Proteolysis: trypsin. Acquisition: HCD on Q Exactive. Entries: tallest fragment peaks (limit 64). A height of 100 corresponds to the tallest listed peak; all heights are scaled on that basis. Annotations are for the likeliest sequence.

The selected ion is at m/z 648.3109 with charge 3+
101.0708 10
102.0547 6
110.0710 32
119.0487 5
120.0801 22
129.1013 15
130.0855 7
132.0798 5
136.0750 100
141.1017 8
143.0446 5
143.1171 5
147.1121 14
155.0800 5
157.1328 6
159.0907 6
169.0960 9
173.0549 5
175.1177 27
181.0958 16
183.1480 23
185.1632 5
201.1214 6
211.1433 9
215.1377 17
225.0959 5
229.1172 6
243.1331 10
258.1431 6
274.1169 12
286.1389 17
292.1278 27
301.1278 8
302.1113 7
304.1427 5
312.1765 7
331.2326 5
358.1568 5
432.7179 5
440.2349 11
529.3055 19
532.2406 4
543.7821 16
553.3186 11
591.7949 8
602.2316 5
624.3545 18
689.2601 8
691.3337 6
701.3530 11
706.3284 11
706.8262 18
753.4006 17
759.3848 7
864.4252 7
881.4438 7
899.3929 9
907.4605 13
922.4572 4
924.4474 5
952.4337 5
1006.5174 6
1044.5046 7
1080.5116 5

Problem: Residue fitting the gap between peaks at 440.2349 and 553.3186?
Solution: gap=113.0837; residue=leucine or isoleucine (L/I); residue mass=113.0841

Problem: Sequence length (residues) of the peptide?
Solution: 15 residues.

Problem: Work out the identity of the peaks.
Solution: y1 +R (175.1177), y2 +H (312.1765), y3 +Q (440.2349), y4 +L (553.3186), y5 +A (624.3545), y6 +E (753.4006), y7 +Q (881.4438), y8 +Y (1044.5046), b2 +DW (302.1113), b4 +YH (602.2316), b5 +S (689.2601), b7 +PI (899.3929), y7-NH3 (864.4252), y7-NH3++ (432.7179), a2 (274.1169), internal-PI-CO (183.1480), internal-PI (211.1433), internal-HS (225.0959), internal-YQ (292.1278), internal-YH (301.1278), immonium Q (101.0708), immonium E (102.0547), immonium H (110.0710), immonium Y (136.0750), immonium W (159.0907)

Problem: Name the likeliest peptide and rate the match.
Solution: DWYHSPIYQEALQHR, probability 0.99

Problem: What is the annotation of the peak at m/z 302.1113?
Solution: Peak at m/z 302.1113, assigned b2: the first 2 residues (DW), charge 1+.